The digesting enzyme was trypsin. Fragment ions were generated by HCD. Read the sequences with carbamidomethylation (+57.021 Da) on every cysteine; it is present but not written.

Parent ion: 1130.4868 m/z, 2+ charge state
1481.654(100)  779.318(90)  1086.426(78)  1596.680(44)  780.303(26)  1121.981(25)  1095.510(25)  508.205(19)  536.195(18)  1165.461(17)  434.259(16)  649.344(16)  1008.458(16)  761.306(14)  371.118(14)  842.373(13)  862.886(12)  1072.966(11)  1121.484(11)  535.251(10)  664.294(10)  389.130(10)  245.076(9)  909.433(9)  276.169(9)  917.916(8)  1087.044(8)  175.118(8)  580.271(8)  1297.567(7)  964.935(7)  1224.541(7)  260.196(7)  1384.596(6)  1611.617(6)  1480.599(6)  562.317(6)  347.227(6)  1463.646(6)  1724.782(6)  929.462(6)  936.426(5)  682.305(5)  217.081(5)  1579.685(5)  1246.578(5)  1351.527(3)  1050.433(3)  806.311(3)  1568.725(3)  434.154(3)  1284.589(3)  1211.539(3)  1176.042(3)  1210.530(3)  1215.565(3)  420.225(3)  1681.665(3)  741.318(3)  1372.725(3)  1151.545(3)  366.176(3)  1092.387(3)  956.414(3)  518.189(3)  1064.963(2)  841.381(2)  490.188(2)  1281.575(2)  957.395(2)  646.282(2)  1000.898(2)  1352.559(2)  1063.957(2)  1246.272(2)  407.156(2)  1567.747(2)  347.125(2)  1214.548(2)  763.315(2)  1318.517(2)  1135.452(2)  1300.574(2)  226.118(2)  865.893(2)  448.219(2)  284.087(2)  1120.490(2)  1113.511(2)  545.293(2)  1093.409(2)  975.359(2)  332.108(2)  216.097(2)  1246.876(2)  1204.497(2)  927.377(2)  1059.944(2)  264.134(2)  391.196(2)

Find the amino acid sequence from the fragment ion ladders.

Precursor m/z = 1130.4868, charge = 2+, neutral mass = 2258.959 Da.

y ladder, read from the C-terminal end, beginning with water plus a proton (19.018):
y2 260.196: +241.178 = possibly K + L/I
y3 347.227: +87.031 = S
y4 434.259: +87.032 = S
y5 562.317: +128.058 = Q
y6 649.344: +87.027 = S
y8 909.433: +260.089 = possibly E + M
y9 1095.510: +186.077 = W
y10 1210.530: +115.020 = D
y11 1297.567: +87.037 = S
y12 1384.596: +87.029 = S
y13 1481.654: +97.058 = P
y14 1596.680: +115.026 = D
y15 1724.782: +128.102 = K
Spacing between the final y ion and MH+: 535.18 = an open gap

b series (read from the N-terminus; start 1.007, a proton):
b2 245.076: +244.069 = possibly D + E, or M(+15.99) + P
b3 332.108: +87.032 = S
b4 389.130: +57.022 = G
b5 536.195: +147.065 = F
b6 664.294: +128.099 = K
b7 779.318: +115.024 = D
b? 1050.433: +271.115 = possibly D + R
b? 1165.461: +115.028 = D
b? 1351.527: +186.066 = W
b? 1611.617: +260.090 = possibly E + M

Sequence with mass gaps: (244.069 Da)SGFKDPSSDW(260.090 Da)SQSS(241.178 Da).

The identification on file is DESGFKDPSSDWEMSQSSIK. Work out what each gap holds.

244.069 = DE (calculated 244.070)
260.090 = EM (calculated 260.083)
241.178 = IK (calculated 241.179)
Peptide mass: 2258.964 Da (calculated).

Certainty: very high, 99%
Ion assignments: internal-SQ = 216.097, a2 = 217.081, b2 = 245.076, y2 = 260.196, internal-FK = 276.169, b3 = 332.108, y3 = 347.227, b4-H2O = 371.118, b4 = 389.130, internal-FKD = 391.196, internal-SGFK = 420.225, y4 = 434.259, internal-GFKD = 448.219, a5 = 508.205, b5-H2O = 518.189, b5 = 536.195, y5-NH3 = 545.293, y5 = 562.317, b6-H2O = 646.282, y6 = 649.344, b6 = 664.294, b7-H2O = 761.306, b7 = 779.318, b14 2+ = 806.311, y15 2+ = 862.886, y8 = 909.433, y16 2+ = 936.426, y17-NH3 2+ = 956.414, y17 2+ = 964.935, b18 2+ = 1000.898, y18 2+ = 1008.458, b10 = 1050.433, y19-H2O 2+ = 1063.957, y19 2+ = 1072.966, y9 = 1095.510, precursor-H2O 2+ = 1121.484, precursor-NH3 2+ = 1121.981, b11 = 1165.461, y10 = 1210.530, y10 isotope = 1211.539, y11 = 1297.567, b12 = 1351.527, y12 = 1384.596, y13-H2O = 1463.646, b13 = 1480.599, y13 = 1481.654, y14 = 1596.680, b14 = 1611.617, y15 = 1724.782